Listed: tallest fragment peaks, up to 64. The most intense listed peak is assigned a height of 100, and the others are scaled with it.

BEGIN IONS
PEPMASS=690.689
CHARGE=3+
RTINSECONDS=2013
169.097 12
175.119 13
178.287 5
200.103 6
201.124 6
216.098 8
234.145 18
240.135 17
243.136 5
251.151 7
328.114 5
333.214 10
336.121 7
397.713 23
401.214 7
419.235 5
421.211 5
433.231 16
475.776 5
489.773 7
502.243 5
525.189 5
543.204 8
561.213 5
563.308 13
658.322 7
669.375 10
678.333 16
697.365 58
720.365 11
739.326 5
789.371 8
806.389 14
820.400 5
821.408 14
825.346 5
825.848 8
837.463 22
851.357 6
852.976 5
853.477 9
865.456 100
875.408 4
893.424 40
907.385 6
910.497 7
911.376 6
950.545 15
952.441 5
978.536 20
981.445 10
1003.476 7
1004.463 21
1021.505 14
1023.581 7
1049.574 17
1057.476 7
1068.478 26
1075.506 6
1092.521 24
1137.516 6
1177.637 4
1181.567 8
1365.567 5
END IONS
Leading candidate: SPRPTSAPAIAQSQDTEVSK (very strong, 99%)
Elemental formula: C86H144N26O33; Explained intensity: 65%; Bonds covered: 11 of 19; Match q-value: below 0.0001; Observed mass: 2069.045 Da; Order taken from the database: S1-A7, T16-E17, S19-K20
Interpreted peaks:
- y(2), 234.145
- y(3), 333.214
- y(5), 563.308
- y(6), 678.333
- y(7), 806.389
- y(8), 893.424
- y(10), 1092.521
- b(7), 697.365
- b(8)++, 397.713
- b(9), 865.456
- b(9)++, 433.231
- b(10), 978.536
- b(10)++, 489.773
- b(11), 1049.574
- b(12), 1177.637
- y(7)-NH3, 789.371
- y(8)-H2O, 875.408
- y(9)-H2O, 1003.476
- y(9)-NH3, 1004.463
- y(9)-H2O++, 502.243
- a(7), 669.375
- a(9), 837.463
- a(10), 950.545
- internal AP, 169.097
- internal AQ, 200.103
- internal QS, 216.098
- internal APA, 240.135

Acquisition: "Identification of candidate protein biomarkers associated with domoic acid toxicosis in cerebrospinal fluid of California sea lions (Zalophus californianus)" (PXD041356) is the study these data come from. Species of origin: Zalophus californianus. Recorded for this sample: material: cerebrospinal fluid; setting: stranded animals in rehabilitation, collected post-mortem. The digesting enzyme was trypsin. MS used: Orbitrap Fusion Lumos.